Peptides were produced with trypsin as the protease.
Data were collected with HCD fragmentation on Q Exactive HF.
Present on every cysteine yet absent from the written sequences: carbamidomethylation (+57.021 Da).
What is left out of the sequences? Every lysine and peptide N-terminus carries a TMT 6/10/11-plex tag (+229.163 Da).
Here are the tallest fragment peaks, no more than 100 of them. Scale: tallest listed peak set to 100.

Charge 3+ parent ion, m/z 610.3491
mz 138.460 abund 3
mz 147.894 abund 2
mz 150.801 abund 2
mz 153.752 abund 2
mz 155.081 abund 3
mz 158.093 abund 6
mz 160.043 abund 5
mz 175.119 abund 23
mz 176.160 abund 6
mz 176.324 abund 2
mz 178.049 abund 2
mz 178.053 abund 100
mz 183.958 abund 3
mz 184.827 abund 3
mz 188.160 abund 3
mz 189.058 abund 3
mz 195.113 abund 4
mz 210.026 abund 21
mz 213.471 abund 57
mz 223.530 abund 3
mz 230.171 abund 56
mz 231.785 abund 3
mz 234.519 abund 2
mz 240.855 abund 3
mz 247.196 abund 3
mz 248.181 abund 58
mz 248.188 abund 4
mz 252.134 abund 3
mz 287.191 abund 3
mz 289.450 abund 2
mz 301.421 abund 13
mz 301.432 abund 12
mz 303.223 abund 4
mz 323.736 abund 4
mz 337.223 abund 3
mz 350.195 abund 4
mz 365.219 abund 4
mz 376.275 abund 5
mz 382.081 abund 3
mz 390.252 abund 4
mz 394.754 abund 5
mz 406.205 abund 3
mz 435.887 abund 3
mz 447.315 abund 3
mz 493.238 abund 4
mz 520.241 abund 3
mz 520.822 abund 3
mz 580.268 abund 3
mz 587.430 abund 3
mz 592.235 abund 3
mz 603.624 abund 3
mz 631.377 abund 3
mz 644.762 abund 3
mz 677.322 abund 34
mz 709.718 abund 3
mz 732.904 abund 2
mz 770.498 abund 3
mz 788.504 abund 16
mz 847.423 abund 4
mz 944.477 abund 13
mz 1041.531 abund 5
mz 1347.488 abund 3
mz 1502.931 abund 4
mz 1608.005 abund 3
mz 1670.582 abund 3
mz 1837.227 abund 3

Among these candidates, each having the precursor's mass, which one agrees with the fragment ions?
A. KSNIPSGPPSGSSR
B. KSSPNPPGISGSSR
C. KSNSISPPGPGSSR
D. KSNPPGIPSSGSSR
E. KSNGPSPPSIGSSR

Answer: D
Number of matched b and y ions: 7 for A, 4 for B, 7 for C, 11 for D and 6 for E.

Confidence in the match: confident, 99%
Matched peaks: 158.093 [y1-NH3], 175.119 [y1], 230.171 [whole tag], 252.134 [int(PPG)], 365.219 [int(PPGI)], 394.754 [b3^2+], 406.205 [y4], 493.238 [y5], 580.268 [y6], 587.430 [b1], 677.322 [y7], 770.498 [b3-H2O], 788.504 [b3], 847.423 [y9], 944.477 [y10], 1041.531 [y11]